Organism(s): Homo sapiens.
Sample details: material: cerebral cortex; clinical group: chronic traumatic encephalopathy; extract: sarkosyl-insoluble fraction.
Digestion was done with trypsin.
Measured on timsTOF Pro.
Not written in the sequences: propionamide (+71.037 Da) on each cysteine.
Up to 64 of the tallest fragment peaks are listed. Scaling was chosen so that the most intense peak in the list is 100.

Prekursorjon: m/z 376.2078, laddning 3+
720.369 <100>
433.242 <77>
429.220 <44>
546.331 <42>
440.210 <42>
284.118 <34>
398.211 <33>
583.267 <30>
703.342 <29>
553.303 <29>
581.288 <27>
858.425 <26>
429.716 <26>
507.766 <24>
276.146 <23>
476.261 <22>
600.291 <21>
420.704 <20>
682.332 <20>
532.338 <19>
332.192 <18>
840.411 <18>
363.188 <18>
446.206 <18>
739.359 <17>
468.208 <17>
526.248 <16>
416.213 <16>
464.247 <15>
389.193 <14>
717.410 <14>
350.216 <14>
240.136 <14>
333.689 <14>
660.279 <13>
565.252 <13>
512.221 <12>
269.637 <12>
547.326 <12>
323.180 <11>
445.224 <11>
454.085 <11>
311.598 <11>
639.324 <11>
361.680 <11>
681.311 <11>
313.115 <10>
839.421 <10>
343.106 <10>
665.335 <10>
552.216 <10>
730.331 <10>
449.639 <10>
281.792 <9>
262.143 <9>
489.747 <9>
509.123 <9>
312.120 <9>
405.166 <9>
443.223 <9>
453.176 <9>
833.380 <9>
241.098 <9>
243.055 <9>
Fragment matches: 332.192 y3, 433.242 y4, 546.331 y5, 720.369 y6, 429.220 y7²⁺, 581.288 b5, 398.211 b7²⁺, 416.213 y4-NH3, 703.342 y6-NH3, 839.421 y7-H2O, 840.411 y7-NH3, 420.704 y7-NH3²⁺, 446.206 internal CITG, 526.248 internal HCIT
Ranking:
#1 LGVHCITGQK	very high
Modified residues: only the fixed ones; Molecular formula: C48H83N15O14S; Calculated monoisotopic mass: 1125.5965 Da; Precursor error: +4.5 ppm; Intensity explained: 38%; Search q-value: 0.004; From protein: Serine/threonine-protein kinase BRSK1 (BRSK1, Q8TDC3); Protein's organism: Homo sapiens; Measured neutral mass: 1125.602 Da; Residues the ladder does not order: L1-V3, G8-K10